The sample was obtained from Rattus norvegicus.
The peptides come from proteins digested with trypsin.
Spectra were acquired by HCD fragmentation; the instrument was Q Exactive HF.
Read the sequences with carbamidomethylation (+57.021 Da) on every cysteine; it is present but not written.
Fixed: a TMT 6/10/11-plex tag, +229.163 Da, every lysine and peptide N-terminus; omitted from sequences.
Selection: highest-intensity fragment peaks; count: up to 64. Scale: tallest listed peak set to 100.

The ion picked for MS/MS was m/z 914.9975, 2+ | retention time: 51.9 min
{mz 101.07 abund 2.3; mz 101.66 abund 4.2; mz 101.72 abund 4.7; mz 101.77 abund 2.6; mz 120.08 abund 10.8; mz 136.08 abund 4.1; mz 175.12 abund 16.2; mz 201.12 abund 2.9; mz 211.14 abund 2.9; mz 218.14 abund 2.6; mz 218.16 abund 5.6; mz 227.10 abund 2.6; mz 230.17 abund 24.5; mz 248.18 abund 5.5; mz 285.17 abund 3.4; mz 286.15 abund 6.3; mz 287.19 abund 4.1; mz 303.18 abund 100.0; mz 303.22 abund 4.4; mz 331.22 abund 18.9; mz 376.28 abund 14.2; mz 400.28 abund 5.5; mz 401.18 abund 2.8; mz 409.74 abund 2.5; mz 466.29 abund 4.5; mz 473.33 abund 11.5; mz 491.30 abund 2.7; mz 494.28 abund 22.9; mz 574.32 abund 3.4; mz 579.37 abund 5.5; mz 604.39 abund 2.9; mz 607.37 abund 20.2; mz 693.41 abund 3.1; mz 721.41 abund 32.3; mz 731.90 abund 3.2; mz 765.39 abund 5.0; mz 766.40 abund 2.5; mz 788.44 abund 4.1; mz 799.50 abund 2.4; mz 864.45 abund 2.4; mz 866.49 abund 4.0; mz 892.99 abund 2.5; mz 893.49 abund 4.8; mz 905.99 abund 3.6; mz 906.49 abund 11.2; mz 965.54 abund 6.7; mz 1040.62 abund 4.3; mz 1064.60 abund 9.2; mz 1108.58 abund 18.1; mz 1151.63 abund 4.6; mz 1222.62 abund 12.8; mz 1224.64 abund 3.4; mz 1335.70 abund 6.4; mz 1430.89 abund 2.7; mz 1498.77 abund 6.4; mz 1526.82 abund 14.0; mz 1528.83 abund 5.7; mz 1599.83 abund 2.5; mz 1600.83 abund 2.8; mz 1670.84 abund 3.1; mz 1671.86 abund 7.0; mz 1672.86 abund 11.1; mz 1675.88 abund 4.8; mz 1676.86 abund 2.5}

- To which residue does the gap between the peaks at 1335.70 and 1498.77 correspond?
  Gap 163.07: tyrosine (Y), residue mass 163.06.

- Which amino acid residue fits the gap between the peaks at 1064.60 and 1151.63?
  The gap equals 87.03 and corresponds to serine (S), which has a residue mass of 87.03.

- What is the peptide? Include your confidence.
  {"TYINPFVSFIDQR": "99%"}

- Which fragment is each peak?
  303.18,y2+
721.41,b4+
230.17,cleaved tag
494.28,b2+
607.37,b3+
331.22,b1+
1108.58,y9+
175.12,y1+
1526.82,b11+
1222.62,y10+
906.49,precursor-NH3++
120.08,immonium F
1064.60,b7+
965.54,b6+
1335.70,y11+
1498.77,y12+
286.15,y2-NH3+
579.37,a3+
765.39,y6+
1151.63,b8+
466.29,a2+
303.22,a1+
136.08,immonium Y
905.99,precursor-H2O++
285.17,y2-H2O+
693.41,a4+
401.18,y3-NH3+
864.45,y7+
101.07,immonium Q

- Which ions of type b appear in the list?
  b1, b2, b3, b4, b6, b7, b8 and b11.